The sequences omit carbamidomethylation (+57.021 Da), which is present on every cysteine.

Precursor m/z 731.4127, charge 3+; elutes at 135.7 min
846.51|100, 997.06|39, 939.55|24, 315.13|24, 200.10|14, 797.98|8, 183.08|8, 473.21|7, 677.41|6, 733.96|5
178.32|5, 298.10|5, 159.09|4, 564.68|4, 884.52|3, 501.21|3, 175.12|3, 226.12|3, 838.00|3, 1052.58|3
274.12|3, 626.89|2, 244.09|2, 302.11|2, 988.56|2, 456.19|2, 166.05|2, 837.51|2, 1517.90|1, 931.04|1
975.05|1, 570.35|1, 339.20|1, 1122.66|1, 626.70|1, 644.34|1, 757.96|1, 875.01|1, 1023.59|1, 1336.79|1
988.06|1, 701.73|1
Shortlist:
1. AQDWPQLTIVRPSLLLGER 0.99
Mods: none
Calculated monoisotopic mass: 2191.2113 Da
Cleavages seen: 10 of 18
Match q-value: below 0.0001
Measured neutral mass: 2191.216 Da
What each peak is: imm. W = 159.09, y1 = 175.12, b2-NH3 = 183.08, b2 = 200.10, int. PQ = 226.12, int. QD = 244.09, int. DW-CO = 274.12, b3-NH3 = 298.10, int. DW = 302.11, b3 = 315.13, int. PQL = 339.20, a4 = 473.21, b4 = 501.21, y10(2+) = 570.35, y16(3+) = 626.70, y11(2+) = 626.89, y12(2+) = 677.41, y13(2+) = 733.96, y14(2+) = 797.98, y15-H2O(2+) = 837.51, y15-NH3(2+) = 838.00, y15(2+) = 846.51, y8 = 884.52, y16-NH3(2+) = 931.04, y16(2+) = 939.55, y17-H2O(2+) = 988.06, y17-NH3(2+) = 988.56, y17(2+) = 997.06, y9-NH3 = 1023.59, y18-NH3(2+) = 1052.58, y10-NH3 = 1122.66, y12-NH3 = 1336.79

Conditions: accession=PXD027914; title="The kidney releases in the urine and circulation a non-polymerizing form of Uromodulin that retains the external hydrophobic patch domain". Experimental condition: organism: Homo sapiens; method: Orbitrap Fusion Lumos, trypsin digest, EThcD. Digested with trypsin. The technique used to fragment the peptides was HCD.